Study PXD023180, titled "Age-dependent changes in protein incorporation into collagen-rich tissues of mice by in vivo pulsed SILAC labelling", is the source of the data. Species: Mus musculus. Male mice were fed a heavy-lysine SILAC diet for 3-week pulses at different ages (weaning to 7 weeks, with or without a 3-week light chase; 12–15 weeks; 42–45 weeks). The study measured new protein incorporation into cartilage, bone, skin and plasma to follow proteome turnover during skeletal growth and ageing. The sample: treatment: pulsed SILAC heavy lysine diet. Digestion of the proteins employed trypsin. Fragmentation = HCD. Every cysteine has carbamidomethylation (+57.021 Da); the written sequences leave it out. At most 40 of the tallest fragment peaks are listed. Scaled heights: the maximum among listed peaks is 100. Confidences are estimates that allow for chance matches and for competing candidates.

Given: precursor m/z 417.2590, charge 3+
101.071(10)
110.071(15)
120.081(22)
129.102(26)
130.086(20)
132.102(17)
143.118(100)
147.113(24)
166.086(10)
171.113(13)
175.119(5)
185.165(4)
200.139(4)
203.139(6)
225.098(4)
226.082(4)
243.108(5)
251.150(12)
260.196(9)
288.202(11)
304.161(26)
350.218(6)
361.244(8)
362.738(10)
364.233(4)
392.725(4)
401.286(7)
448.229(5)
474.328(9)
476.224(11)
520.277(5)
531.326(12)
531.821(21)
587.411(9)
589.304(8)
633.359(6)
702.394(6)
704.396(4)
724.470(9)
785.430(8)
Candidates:
- GLQNLHLLTLK, 99%
Calculated monoisotopic mass: 1248.7554 Da | Explained intensity: 63% | Cleavages seen: 7 of 10 | Organism: Mus musculus | Cleavage: one end was not made by the enzyme
Explained peaks: 101.071: immonium Q | 110.071: immonium H | 129.102: y1-H2O | 130.086: y1-NH3 | 143.118: a2 | 147.113: y1 | 171.113: b2 | 243.108: internal QN | 251.150: internal LH | 260.196: y2 | 361.244: y3 | 362.738: y6^2 | 364.233: internal LHL | 474.328: y4 | 531.326: y9-H2O^2 | 531.821: y9-NH3^2 | 587.411: y5 | 724.470: y6